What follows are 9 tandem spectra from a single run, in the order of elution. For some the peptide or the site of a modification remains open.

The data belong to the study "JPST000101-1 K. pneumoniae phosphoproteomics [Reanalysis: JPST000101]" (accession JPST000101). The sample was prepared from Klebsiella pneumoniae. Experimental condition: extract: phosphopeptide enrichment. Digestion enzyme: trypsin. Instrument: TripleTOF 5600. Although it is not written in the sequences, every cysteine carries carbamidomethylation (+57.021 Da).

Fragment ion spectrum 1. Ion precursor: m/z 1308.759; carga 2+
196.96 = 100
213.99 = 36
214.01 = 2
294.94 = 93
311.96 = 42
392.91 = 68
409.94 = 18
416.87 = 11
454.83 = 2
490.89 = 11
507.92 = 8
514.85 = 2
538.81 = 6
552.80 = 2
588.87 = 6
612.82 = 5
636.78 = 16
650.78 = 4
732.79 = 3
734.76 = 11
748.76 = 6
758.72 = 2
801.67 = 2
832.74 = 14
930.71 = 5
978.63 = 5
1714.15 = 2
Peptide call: not identified

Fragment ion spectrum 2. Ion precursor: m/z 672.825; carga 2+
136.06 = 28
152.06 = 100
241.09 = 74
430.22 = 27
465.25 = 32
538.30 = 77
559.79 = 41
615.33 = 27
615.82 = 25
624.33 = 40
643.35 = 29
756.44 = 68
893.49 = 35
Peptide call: NGS[+79.9663]IHLGRPADK
Posterior probability: 0.99
Calculated mass: 1343.6347 Da
Matched peaks:
136.06 = 28 [none]
152.06 = 100 [none]
241.09 = 74 [b3-H3PO4]
430.22 = 27 [y4]
465.25 = 32 [none]
538.30 = 77 [y10-H3PO4++]
559.79 = 41 [none]
615.33 = 27 [none]
615.82 = 25 [none]
624.33 = 40 [none]
643.35 = 29 [y6]
756.44 = 68 [y7]
893.49 = 35 [y8]

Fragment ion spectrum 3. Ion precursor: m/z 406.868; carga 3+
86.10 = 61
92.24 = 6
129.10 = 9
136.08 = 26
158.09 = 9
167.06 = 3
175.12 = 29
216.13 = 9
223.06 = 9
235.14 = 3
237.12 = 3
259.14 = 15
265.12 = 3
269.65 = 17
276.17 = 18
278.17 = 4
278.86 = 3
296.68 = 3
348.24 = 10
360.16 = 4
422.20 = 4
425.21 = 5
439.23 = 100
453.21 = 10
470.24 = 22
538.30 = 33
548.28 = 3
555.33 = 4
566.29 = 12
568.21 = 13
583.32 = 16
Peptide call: SKAS[+79.9663]NLVYTR
Posterior probability: 0.90
Competing matches: S[+79.9663]KASNLVYTR (0.05)
The fragments leave the site open.
Calculated mass: 1217.5806 Da
Protein match: DNA protection during starvation protein (dps, A6T6Q6)
Matched peaks under the best match:
86.10 = 61 [imm(L/I)]
92.24 = 6 [none]
129.10 = 9 [none]
136.08 = 26 [imm(Y)]
158.09 = 9 [y1-NH3]
167.06 = 3 [none]
175.12 = 29 [y1]
216.13 = 9 [b2]
223.06 = 9 [none]
235.14 = 3 [none]
237.12 = 3 [internal YT-CO]
259.14 = 15 [y2-NH3]
265.12 = 3 [internal YT]
269.65 = 17 [y4++]
276.17 = 18 [y2]
278.17 = 4 [none]
278.86 = 3 [none]
296.68 = 3 [none]
348.24 = 10 [none]
360.16 = 4 [none]
422.20 = 4 [y3-NH3]
425.21 = 5 [none]
439.23 = 100 [y3]
453.21 = 10 [none]
470.24 = 22 [b5-H3PO4]
538.30 = 33 [y4]
548.28 = 3 [none]
555.33 = 4 [none]
566.29 = 12 [none]
568.21 = 13 [b5]
583.32 = 16 [b6-H3PO4]

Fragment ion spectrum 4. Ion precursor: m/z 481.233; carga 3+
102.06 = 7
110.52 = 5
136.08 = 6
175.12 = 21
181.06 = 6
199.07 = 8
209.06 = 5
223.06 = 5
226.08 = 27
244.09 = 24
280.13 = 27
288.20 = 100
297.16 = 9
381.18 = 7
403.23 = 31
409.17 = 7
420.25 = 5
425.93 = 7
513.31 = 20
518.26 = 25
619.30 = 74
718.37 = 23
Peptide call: none found

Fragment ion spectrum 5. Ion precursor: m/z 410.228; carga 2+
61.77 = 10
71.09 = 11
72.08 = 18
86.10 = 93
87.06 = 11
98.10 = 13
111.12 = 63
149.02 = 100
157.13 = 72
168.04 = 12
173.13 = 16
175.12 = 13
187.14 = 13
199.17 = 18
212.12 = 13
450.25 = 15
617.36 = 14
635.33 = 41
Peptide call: ALNAAGFR
Posterior probability: 0.65
Matched peaks:
61.77 = 10 [none]
71.09 = 11 [none]
72.08 = 18 [none]
86.10 = 93 [imm(L/I)]
87.06 = 11 [imm(N)]
98.10 = 13 [none]
111.12 = 63 [none]
149.02 = 100 [none]
157.13 = 72 [a2]
168.04 = 12 [none]
173.13 = 16 [none]
175.12 = 13 [y1]
187.14 = 13 [none]
199.17 = 18 [none]
212.12 = 13 [none]
450.25 = 15 [y4]
617.36 = 14 [none]
635.33 = 41 [y6]

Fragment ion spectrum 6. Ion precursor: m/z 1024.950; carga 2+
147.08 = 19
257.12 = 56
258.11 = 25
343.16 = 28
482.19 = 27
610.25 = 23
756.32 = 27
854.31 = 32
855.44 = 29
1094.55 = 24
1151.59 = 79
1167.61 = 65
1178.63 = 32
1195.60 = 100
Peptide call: LNDLENRPAATPGS[+79.9663]EEQQ
Posterior probability: 0.90
Calculated mass: 2047.8848 Da
Matched peaks:
147.08 = 19 [y1]
257.12 = 56 [y2-H2O]
258.11 = 25 [y2-NH3]
343.16 = 28 [b3]
482.19 = 27 [none]
610.25 = 23 [none]
756.32 = 27 [y7-H3PO4]
854.31 = 32 [y7]
855.44 = 29 [b7]
1094.55 = 24 [b10]
1151.59 = 79 [none]
1167.61 = 65 [a11]
1178.63 = 32 [none]
1195.60 = 100 [b11]

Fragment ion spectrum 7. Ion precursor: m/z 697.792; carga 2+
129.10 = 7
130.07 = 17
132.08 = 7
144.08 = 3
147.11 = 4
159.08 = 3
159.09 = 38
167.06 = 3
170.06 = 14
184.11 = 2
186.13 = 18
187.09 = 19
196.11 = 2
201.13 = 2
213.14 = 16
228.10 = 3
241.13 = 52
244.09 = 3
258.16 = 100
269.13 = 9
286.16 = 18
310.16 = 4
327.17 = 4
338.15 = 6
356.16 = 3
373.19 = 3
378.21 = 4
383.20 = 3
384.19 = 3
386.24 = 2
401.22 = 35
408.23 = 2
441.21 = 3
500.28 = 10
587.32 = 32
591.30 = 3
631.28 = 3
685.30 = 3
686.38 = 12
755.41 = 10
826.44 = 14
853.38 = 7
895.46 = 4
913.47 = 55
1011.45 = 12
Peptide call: WVSAS[+79.9663]VSVGS[+79.9663]QK
Posterior probability: 0.95
Calculated mass: 1393.5680 Da
Matched peaks:
129.10 = 7 [y1-H2O]
130.07 = 17 [none]
132.08 = 7 [none]
144.08 = 3 [none]
147.11 = 4 [y1]
159.08 = 3 [none]
159.09 = 38 [imm(W)]
167.06 = 3 [none]
170.06 = 14 [none]
184.11 = 2 [none]
186.13 = 18 [none]
187.09 = 19 [none]
196.11 = 2 [none]
201.13 = 2 [none]
213.14 = 16 [none]
228.10 = 3 [none]
241.13 = 52 [none]
244.09 = 3 [none]
258.16 = 100 [a2]
269.13 = 9 [none]
286.16 = 18 [b2]
310.16 = 4 [none]
327.17 = 4 [none]
338.15 = 6 [none]
356.16 = 3 [none]
373.19 = 3 [b3]
378.21 = 4 [none]
383.20 = 3 [none]
384.19 = 3 [none]
386.24 = 2 [none]
401.22 = 35 [y4-H3PO4]
408.23 = 2 [none]
441.21 = 3 [none]
500.28 = 10 [y5-H3PO4]
587.32 = 32 [y6-H3PO4]
591.30 = 3 [none]
631.28 = 3 [none]
685.30 = 3 [y6]
686.38 = 12 [y7-H3PO4]
755.41 = 10 [none]
826.44 = 14 [none]
853.38 = 7 [y8-H3PO4]
895.46 = 4 [none]
913.47 = 55 [none]
1011.45 = 12 [y10-H3PO4]

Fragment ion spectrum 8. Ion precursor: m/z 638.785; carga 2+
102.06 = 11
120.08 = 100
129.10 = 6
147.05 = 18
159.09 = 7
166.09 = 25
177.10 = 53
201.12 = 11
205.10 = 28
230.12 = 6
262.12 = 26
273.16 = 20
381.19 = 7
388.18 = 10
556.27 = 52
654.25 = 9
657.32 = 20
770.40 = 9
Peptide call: GFGFITPADGS[+79.9663]K
Posterior probability: 0.99
Calculated mass: 1275.5537 Da
Matched peaks:
102.06 = 11 [none]
120.08 = 100 [imm(F)]
129.10 = 6 [y1-H2O]
147.05 = 18 [none]
159.09 = 7 [none]
166.09 = 25 [none]
177.10 = 53 [a2]
201.12 = 11 [none]
205.10 = 28 [b2]
230.12 = 6 [none]
262.12 = 26 [b3]
273.16 = 20 [y3-H3PO4]
381.19 = 7 [none]
388.18 = 10 [y4-H3PO4]
556.27 = 52 [y6-H3PO4]
654.25 = 9 [y6]
657.32 = 20 [y7-H3PO4]
770.40 = 9 [y8-H3PO4]

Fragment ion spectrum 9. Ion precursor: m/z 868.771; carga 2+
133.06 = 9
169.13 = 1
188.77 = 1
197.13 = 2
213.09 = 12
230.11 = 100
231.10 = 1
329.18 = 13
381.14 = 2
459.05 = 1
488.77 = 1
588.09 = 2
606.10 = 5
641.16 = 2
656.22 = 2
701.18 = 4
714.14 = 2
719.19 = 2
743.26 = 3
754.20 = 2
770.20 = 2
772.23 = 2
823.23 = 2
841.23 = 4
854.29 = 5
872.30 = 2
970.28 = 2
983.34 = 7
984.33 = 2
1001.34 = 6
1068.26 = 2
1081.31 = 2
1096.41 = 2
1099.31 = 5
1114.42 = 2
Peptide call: unassigned